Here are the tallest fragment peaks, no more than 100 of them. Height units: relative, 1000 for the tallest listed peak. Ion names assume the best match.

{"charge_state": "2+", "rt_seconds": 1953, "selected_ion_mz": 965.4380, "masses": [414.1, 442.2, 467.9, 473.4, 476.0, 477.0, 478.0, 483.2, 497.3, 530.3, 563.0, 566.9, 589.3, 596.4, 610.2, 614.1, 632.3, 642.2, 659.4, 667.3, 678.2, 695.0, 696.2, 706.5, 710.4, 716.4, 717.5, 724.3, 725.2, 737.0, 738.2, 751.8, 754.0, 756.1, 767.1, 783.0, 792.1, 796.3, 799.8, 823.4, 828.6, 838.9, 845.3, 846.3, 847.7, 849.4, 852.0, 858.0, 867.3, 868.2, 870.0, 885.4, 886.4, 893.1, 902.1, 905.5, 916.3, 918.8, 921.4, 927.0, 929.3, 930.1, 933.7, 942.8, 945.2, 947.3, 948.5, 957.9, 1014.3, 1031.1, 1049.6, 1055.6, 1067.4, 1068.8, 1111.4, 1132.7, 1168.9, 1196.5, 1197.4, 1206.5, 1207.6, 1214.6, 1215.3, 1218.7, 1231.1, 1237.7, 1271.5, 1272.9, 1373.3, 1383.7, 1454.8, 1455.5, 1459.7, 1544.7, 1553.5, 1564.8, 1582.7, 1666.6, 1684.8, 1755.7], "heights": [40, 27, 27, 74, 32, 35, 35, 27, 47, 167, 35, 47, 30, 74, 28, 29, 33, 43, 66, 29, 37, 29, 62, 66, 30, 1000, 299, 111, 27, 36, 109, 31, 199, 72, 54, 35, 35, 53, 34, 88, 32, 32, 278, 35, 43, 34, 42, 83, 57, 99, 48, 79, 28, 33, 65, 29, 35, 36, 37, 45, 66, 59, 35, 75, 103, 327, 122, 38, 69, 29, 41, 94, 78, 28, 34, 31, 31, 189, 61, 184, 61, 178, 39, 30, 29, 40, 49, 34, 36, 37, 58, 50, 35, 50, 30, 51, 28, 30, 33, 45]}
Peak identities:
- 473.4: y4
- 530.3: y5
- 659.4: y6
- 716.4: y7
- 845.3: y8
- 1055.6: y10
- 1206.5: y11
- 1582.7: y14
- 724.3: b6
- 1214.6: b10
- 1271.5: b11
- 1684.8: b15
- 1755.7: b16
- 1067.4: b9-H2O
- 1196.5: b10-H2O
- 717.5: y7 isotope
- 725.2: b6 isotope
- 846.3: y8 isotope
- 1197.4: b10-H2O isotope
- 1207.6: y11 isotope
Match: FSIQTM[+15.9949]C[+47.9847]PIEGEGNIAR (highly likely)
PTMs: oxidation on M6 and trioxidation on C7; Formula: C79H128N22O30S2; Intensity explained: 43%; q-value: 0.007; Protein match: Aminoacyl tRNA synthase complex-interacting multifunctional protein 2 (AIMP2, Q13155); Protein positions: 199-215; Neutral mass: 1928.861 Da; Residues whose order the peaks leave open: F1-I3, Q4-M6, P8-I9, N14-I15

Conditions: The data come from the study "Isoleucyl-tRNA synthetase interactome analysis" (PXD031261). The sample material stems from Homo sapiens. Sample conditions: strain: HEK293T; material: cells; extract: anti-Flag affinity purification eluate, in-gel tryptic digest. Digest: trypsin. Spectra were recorded on Orbitrap Fusion Lumos using CID fragmentation. Expect fragment mass errors of up to 0.5 m/z.